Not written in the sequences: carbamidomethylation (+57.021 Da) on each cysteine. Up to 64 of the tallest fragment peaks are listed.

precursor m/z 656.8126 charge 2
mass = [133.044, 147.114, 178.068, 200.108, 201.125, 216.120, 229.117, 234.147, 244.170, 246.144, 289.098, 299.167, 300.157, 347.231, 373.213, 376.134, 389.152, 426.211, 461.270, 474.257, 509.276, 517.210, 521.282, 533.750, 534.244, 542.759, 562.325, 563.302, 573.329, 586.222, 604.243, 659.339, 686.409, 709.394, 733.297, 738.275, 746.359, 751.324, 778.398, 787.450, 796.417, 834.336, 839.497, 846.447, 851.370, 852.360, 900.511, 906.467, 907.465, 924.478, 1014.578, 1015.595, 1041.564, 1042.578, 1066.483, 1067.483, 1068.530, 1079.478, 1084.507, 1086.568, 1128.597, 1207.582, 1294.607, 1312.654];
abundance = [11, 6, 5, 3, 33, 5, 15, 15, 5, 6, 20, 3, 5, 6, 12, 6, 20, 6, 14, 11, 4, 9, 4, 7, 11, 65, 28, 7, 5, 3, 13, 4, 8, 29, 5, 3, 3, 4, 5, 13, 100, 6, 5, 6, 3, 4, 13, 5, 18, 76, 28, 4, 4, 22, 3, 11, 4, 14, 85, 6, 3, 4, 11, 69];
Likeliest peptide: DICQSFTNLSK
Reliability: 0.99
Mods: only the fixed ones | Bonds covered: 9 of 10 | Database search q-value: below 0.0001 | Precursor neutral mass: 1311.611 Da | Stretches of unproven order: D1-I2
Ions assigned: 133.044 = imm(C(cam)), 147.114 = y1, 201.125 = a2, 229.117 = b2, 234.147 = y2, 289.098 = int CQ, 347.231 = y3, 389.152 = b3, 461.270 = y4, 517.210 = b4, 533.750 = y9-H2O^2, 534.244 = y9-NH3^2, 542.759 = y9^2, 562.325 = y5, 586.222 = b5-H2O, 604.243 = b5, 709.394 = y6, 733.297 = b6-H2O, 778.398 = y7-H2O, 796.417 = y7, 834.336 = b7-H2O, 852.360 = b7, 906.467 = y8-H2O, 907.465 = y8-NH3, 924.478 = y8, 1066.483 = y9-H2O, 1067.483 = y9-NH3, 1079.478 = b9, 1084.507 = y9

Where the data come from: Cleavage enzyme: trypsin.